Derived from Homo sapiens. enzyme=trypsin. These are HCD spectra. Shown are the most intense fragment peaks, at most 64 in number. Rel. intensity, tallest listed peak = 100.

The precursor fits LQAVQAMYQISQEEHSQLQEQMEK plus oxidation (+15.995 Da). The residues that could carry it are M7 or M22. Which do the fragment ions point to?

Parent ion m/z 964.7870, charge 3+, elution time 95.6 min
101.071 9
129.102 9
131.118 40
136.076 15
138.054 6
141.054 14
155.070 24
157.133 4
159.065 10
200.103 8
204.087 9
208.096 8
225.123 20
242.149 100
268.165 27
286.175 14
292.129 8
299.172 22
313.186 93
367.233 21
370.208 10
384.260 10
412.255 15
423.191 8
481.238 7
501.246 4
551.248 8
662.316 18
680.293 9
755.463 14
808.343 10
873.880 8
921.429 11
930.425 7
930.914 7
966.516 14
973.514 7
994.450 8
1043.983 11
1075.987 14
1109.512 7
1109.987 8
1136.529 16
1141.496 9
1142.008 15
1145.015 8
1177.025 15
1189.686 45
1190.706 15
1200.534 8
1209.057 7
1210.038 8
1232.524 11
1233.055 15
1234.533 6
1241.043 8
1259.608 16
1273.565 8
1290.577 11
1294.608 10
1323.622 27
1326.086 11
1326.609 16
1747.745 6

M22 fits y6 at 808.343, y17++ at 1075.987 and y9 at 1136.529; the alternative, M7, fails to. Position of the modification: M22. Written out: LQAVQAMYQISQEEHSQLQEQM[Oxidation]EK.

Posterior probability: 0.99
Peak annotations: 101.071 = imm Q, 129.102 = y1-H2O, 136.076 = imm Y, 200.103 = internal QA, 225.123 = b2-NH3, 242.149 = b2, 292.129 = internal YQ, 299.172 = internal QAV, 313.186 = b3, 370.208 = internal QLQ, 384.260 = a4, 412.255 = b4, 423.191 = y3, 551.248 = y4, 680.293 = y5, 808.343 = y6, 873.880 = y14++, 921.429 = y7, 930.425 = y15++, 994.450 = y16++, 1043.983 = y17-CH4SO++, 1075.987 = y17++, 1109.512 = y18-CH4SO++, 1136.529 = y9, 1141.496 = y18++, 1142.008 = y18++ isotope, 1177.025 = y19++, 1209.057 = y20-CH4SO++, 1232.524 = y20-NH3++, 1241.043 = y20++, 1273.565 = y10, 1290.577 = y21++, 1326.086 = y22++